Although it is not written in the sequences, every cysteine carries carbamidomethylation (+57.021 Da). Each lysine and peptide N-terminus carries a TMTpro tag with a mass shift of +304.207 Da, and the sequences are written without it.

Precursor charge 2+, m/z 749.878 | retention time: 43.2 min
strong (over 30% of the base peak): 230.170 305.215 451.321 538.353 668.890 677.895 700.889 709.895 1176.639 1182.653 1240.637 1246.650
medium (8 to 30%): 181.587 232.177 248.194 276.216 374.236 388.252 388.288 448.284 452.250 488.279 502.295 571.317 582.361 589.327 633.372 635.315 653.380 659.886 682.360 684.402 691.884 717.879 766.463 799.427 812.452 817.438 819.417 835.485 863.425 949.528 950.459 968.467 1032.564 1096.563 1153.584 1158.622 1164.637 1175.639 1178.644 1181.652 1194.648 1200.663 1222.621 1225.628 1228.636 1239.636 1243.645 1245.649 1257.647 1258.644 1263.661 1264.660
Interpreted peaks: y1+ 451.321, y2+ 538.353, y3+ 653.380, y4+ 766.463, b1+ 452.250, y5-H3PO4+ 835.485, y6-H3PO4+ 949.528, b2-CH4SO+ 502.295, b3-H3PO4+ 635.315, b5-H3PO4+ 863.425, b6-H3PO4+ 950.459, precursor-H3PO4++ 700.889, precursor-CH4SO++ 717.879, whole tag 305.215
Top hit: M[+15.9949]NS[+79.9663]LDSK [99%]
Modified residues: oxidation on M1 and phosphorylation on S3
Calculated mass: 1497.7395 Da
Explained intensity: 27%
Bonds covered: 5 of 6
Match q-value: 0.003
Protein: K Homology domain-containing protein (PF3D7_1359600, A0A5K1K8U0)
Protein's organism: Plasmodium falciparum
Precursor neutral mass: 1497.741 Da
Residues whose order the peaks leave open: N2-S3

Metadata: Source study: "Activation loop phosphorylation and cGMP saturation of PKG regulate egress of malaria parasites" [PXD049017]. Organism of origin: Plasmodium falciparum 3D7. Experimental condition: strain: 3D7; material: schizonts; treatment: compound 2 for 2 h then washout for 15 min; extract: phosphopeptides (SMOAC TiO2 and Fe-NTA), high pH reversed-phase fraction; tmt mix: PKG-GFP control, pkg T695A and pkg T695E lines (rapamycin treated), 3 biological x 2 technical replicates; fraction: 4. Protease: trypsin. The mass spectrometer used was Orbitrap Eclipse, with HCD as the fragmentation method.